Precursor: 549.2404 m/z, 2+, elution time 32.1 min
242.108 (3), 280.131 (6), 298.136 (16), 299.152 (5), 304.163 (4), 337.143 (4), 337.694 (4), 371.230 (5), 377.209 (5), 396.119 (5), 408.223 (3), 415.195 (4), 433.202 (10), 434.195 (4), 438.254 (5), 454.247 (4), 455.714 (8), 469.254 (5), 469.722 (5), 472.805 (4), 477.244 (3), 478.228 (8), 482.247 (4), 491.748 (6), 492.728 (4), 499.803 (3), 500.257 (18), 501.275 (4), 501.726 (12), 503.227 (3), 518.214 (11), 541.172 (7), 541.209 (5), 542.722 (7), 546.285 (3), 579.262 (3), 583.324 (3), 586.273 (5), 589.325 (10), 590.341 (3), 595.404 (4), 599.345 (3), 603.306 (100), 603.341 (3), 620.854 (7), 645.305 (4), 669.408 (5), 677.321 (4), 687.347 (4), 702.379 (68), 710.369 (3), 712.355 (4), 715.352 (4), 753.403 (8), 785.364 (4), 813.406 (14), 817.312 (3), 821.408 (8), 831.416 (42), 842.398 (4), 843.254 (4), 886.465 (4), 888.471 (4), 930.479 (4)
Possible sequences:
1. S[+79.9663]VEVGLEER: very high, 99%
Modifications: phosphorylation on S1 | Theoretical neutral mass: 1096.4802 Da | Precursor error: -12.7 ppm | Intensity explained: 54% | Backbone bonds with an ion: 7 of 8 | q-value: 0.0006 | Protein's organism: Homo sapiens | Observed mass: 1096.466 Da
Explained peaks:
* 304.163 = y2
* 433.202 = y3
* 546.285 = y4
* 603.306 = y5
* 702.379 = y6
* 831.416 = y7
* 930.479 = y8
* 396.119 = b3
* 415.195 = y3-H2O
* 586.273 = y5-NH3
* 813.406 = y7-H2O
* 298.136 = b3-H3PO4
* 500.257 = prec-H3PO4^2

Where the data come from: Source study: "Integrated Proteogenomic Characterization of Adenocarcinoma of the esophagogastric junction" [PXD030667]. The sample derives from Homo sapiens. The peptides result from digestion with trypsin. Spectrometer: autoflex.